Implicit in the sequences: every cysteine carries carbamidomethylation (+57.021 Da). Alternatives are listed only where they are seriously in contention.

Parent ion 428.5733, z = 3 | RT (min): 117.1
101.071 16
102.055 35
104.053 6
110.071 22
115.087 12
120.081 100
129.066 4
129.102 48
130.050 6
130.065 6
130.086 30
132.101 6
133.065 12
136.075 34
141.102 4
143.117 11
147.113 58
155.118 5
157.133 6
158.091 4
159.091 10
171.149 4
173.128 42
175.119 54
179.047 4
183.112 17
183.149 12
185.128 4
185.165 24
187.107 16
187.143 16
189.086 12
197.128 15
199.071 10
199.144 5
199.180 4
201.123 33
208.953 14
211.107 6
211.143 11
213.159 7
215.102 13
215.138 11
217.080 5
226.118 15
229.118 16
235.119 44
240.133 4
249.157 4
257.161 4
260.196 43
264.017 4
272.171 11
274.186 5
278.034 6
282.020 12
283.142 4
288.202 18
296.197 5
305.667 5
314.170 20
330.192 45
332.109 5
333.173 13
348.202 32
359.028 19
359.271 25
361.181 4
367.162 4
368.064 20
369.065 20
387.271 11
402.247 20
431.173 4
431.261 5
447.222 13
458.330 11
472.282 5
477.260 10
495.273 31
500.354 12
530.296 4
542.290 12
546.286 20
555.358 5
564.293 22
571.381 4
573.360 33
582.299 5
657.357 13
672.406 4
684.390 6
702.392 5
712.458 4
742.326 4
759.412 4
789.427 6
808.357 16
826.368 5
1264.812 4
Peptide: HPLFSEDVVLK (prob. 90%)
Mods: none
Elemental formula: C60H94N14O17
Theoretical neutral mass: 1282.6921 Da
Mass error: +4.6 ppm
Share of listed intensity explained: 45%
Bonds covered: 9 of 10
Protein match: Sorting nexin-8 (SNX8, Q9Y5X2)
Neutral mass: 1282.698 Da
Order not fixed by the main ion series: H1-P2
Peak identities: 147.113 (y(1)+), 260.196 (y(2)+), 359.271 (y(3)+), 458.330 (y(4)+), 573.360 (y(5)+), 702.392 (y(6)+), 789.427 (y(7)+), 235.119 (b(2)+), 348.202 (b(3)+), 495.273 (b(4)+), 582.299 (b(5)+), 826.368 (b(7)+), 129.102 (y(1)-H2O+), 130.086 (y(1)-NH3+), 555.358 (y(5)-H2O+), 684.390 (y(6)-H2O+), 330.192 (b(3)-H2O+), 477.260 (b(4)-H2O+), 564.293 (b(5)-H2O+), 808.357 (b(7)-H2O+), 314.170 (internal DVV), 332.109 (internal SED), 431.173 (internal SEDV), 102.055 (imm. E), 110.071 (imm. H), 120.081 (imm. F)

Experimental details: The sample originates from Homo sapiens. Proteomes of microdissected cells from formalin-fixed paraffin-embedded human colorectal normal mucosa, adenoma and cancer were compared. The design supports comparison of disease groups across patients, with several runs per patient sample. Recorded for this sample: material: colorectal tissue, microdissected cells (FFPE); clinical group: normal mucosa. Proteolysis was carried out with trypsin. Fragmentation by HCD.